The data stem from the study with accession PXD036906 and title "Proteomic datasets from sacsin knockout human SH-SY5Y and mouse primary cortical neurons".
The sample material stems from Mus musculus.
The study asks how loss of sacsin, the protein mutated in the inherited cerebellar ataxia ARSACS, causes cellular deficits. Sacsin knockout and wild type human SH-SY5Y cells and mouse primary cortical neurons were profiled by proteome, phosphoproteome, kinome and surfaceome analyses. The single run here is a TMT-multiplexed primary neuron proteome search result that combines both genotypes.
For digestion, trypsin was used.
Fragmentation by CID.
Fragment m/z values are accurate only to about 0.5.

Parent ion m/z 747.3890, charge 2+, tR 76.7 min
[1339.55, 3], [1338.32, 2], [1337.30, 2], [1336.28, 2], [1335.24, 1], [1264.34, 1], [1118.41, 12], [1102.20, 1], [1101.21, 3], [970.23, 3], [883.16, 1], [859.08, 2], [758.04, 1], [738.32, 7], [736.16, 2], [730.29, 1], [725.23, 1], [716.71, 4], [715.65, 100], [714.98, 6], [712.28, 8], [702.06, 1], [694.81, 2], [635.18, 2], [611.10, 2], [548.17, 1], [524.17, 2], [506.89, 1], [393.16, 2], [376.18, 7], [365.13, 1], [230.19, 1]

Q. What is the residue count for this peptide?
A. 9 residues long.

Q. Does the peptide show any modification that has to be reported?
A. Yes, it carries a TMT 6/10/11-plex tag on the N-terminus and a TMT 6/10/11-plex tag on K9.

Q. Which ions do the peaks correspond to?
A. 376.18 is y1+ | 393.16 is b1+ | 524.17 is b2+ | 548.17 is y3+ | 611.10 is b3+ | 736.16 is y5+ | 738.32 is precursor-H2O++ | 970.23 is y7+ | 1118.41 is b8+

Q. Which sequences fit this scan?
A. {"(tmt)-YMSFTSGDK(tmt)": "99%"}

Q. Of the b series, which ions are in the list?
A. b1, b2, b3 and b8.

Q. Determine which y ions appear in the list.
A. y1, y3, y5 and y7.

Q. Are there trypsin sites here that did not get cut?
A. It has none.

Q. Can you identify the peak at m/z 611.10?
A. The ion b3+ accounts for m/z 611.10: the first 3 residues (YMS), charge 1+.